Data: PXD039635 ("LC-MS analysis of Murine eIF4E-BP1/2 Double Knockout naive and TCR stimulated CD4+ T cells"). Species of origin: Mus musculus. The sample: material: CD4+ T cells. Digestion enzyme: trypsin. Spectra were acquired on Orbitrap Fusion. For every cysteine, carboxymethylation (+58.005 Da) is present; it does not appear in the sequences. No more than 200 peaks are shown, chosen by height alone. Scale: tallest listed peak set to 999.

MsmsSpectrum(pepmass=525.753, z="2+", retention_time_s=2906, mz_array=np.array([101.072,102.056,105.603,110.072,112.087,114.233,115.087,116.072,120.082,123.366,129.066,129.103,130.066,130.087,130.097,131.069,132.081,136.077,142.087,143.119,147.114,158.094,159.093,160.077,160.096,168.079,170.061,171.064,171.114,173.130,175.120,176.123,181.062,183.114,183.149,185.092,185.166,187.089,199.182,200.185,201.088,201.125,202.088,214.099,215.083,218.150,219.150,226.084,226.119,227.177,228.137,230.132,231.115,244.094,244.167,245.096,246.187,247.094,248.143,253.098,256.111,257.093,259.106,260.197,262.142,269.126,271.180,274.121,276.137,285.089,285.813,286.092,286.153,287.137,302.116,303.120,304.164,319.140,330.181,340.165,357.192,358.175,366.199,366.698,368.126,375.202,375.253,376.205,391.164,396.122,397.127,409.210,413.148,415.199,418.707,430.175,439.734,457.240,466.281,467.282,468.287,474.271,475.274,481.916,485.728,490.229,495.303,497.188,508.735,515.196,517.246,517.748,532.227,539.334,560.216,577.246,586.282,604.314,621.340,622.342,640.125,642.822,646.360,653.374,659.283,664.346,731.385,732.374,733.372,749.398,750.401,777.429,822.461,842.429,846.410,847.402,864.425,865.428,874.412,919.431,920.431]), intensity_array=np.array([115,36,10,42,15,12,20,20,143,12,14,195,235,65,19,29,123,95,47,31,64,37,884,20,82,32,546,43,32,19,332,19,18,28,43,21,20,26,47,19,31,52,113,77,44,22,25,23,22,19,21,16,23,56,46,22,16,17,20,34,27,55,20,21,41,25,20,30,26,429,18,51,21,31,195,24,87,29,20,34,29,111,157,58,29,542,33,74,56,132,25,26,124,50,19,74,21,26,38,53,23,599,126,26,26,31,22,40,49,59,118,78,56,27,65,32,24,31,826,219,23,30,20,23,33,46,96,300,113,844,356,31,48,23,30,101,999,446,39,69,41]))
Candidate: WDQFVAER (near certain, 99%)
Explained intensity: 67%
Bonds covered: 7 of 7
Protein's organism: Mus musculus
Neutral mass: 1049.491 Da
Residues the ladder does not order: none
Interpreted peaks: {"175.120": "y1 +R", "304.164": "y2 +E", "375.202": "y3 +A", "474.271": "y4 +V", "621.340": "y5 +F", "749.398": "y6 +Q", "864.425": "y7 +D", "302.116": "b2 +WD", "430.175": "b3 +Q", "577.246": "b4 +F", "158.094": "y1-NH3", "286.153": "y2-H2O", "287.137": "y2-NH3", "357.192": "y3-H2O", "358.175": "y3-NH3", "457.240": "y4-NH3", "604.314": "y5-NH3", "731.385": "y6-H2O", "732.374": "y6-NH3", "366.199": "y6-H2O++", "846.410": "y7-H2O", "847.402": "y7-NH3", "413.148": "b3-NH3", "560.216": "b4-NH3", "659.283": "b5-NH3", "274.121": "a2", "517.246": "precursor-NH3++", "143.119": "int VA-CO", "171.114": "int VA", "201.088": "int AE", "244.094": "int DQ", "248.143": "int QF-CO", "276.137": "int QF", "391.164": "int DQF", "101.072": "Imm-Q", "102.056": "Imm-E", "112.087": "Imm-R-NH3", "120.082": "Imm-F", "159.093": "Imm-W", "160.096": "Imm-W isotope", "176.123": "y1 isotope", "245.096": "int DQ isotope", "303.120": "b2 isotope", "366.698": "y6-H2O++ isotope", "376.205": "y3 isotope", "475.274": "y4 isotope", "517.748": "precursor-NH3++ isotope", "622.342": "y5 isotope", "733.372": "y6-NH3 isotope", "750.401": "y6 isotope", "865.428": "y7 isotope"}